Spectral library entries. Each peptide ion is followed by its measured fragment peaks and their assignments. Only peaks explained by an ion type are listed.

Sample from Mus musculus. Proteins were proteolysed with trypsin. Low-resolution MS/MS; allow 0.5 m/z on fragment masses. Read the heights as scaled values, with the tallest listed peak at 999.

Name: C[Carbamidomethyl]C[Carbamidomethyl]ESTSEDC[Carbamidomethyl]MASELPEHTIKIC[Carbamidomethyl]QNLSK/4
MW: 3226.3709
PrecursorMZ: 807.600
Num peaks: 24
147.14 274 y1
216.19 225 y2-H2O
234.18 357 y2
321.15 646 b2
450.15 465 b3
537.21 227 b4
620.17 308 b5-H2O
638.17 205 b5
707.26 271 b6-H2O
749.39 360 y6
750.24 221 y6+i
784.92 999 y13^2
840.92 308 y14^2
854.30 328 b7
862.40 328 y7
949.48 823 y16^2
969.29 440 b8
985.01 966 y17^2
990.55 377 y8
991.52 278 y8+i
1050.53 350 y18^2
1130.33 319 y19^2
1204.70 231 y10
1567.79 220 y13
Certainty: 0.99

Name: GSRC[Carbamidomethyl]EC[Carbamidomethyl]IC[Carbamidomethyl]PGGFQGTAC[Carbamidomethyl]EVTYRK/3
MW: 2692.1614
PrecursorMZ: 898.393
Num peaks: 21
376.12 197 b6^2
525.53 158 y14^3
567.29 406 y4
590.20 206 b5
592.80 290 y10^2
750.32 308 b6
835.94 385 y15^2
863.35 419 b7
864.33 177 b7+i
955.45 433 y7
1023.33 656 b8
1026.58 545 y8
1167.45 208 y10-NH3
1177.51 150 b10
1184.52 999 y10
1185.64 602 y10+i
1234.56 200 b11
1275.46 162 y21^2
1312.56 155 y11
1670.74 301 y15
1671.61 273 y15+i
Certainty: 0.99